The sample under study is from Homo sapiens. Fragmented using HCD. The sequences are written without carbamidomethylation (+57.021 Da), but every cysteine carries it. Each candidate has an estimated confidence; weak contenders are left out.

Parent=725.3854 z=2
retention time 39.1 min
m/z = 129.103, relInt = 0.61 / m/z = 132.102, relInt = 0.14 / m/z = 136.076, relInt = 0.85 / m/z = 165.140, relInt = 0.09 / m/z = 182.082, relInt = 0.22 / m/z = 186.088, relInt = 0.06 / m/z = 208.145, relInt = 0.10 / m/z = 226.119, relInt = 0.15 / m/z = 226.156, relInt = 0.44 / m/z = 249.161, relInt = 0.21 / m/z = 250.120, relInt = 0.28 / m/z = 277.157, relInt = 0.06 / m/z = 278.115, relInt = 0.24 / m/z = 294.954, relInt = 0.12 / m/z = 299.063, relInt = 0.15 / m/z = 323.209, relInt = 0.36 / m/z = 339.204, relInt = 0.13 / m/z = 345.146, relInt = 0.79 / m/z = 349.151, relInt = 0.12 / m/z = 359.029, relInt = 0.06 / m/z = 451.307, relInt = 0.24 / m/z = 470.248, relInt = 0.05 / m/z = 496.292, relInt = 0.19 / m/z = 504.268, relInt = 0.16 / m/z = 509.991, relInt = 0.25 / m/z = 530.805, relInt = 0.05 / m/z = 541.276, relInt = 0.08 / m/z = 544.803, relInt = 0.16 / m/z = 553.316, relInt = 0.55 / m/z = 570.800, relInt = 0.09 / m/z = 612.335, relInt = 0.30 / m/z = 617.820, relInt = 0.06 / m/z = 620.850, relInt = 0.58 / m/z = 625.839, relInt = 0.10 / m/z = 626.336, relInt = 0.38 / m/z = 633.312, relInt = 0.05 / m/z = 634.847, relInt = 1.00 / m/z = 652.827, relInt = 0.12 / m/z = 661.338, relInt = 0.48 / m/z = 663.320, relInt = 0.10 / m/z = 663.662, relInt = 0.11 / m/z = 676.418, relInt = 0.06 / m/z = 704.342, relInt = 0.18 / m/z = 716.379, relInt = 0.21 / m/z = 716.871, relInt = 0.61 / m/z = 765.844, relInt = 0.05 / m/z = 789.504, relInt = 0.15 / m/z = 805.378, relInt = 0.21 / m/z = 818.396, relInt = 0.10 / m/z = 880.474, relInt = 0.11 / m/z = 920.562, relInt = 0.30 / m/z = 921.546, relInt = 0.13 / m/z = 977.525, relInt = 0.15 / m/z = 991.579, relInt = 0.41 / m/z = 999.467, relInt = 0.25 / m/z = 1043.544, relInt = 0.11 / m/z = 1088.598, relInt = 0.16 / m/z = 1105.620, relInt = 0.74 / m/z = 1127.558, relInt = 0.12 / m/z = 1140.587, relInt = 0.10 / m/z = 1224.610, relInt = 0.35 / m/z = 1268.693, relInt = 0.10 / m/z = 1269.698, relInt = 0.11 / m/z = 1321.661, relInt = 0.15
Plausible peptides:
* KPPKPQLMANYY (confidence 99%)
PTMs: none; Calculated monoisotopic mass: 1448.7486 Da; Intensity explained: 69%; Bonds covered: 9 of 11; Source protein: Eukaryotic translation initiation factor 3 subunit A (EIF3A, Q14152); Location: 265-276; Organism: Homo sapiens; Observed mass: 1448.756 Da; Order not fixed by the main ion series: P5-Q6, M8-A9
Peak identities: 136.08 immonium Y | 182.08 y1+ | 186.09 internal-AN | 208.15 b2-H2O+ | 226.12 internal-PQ | 226.16 b2+ | 250.12 internal-NY-CO | 278.12 internal-NY | 323.21 b3+ | 339.20 internal-PQL | 345.15 y2+ | 349.15 internal-ANY | 451.31 b4+ | 470.25 internal-PQLM | 496.29 b9++ | 544.80 b10-NH3++ | 553.32 b10++ | 625.84 b11-H2O++ | 626.34 b11-NH3++ | 634.85 b11++ | 652.83 y11-NH3++ | 661.34 y11++ | 676.42 b6+ | 716.38 precursor-H2O++ | 716.87 precursor-NH3++ | 789.50 b7+ | 991.58 b9+ | 999.47 y8+ | 1088.60 b10-NH3+ | 1105.62 b10+ | 1127.56 y9+ | 1224.61 y10+ | 1268.69 b11+ | 1269.70 b11+ M+1 | 1321.66 y11+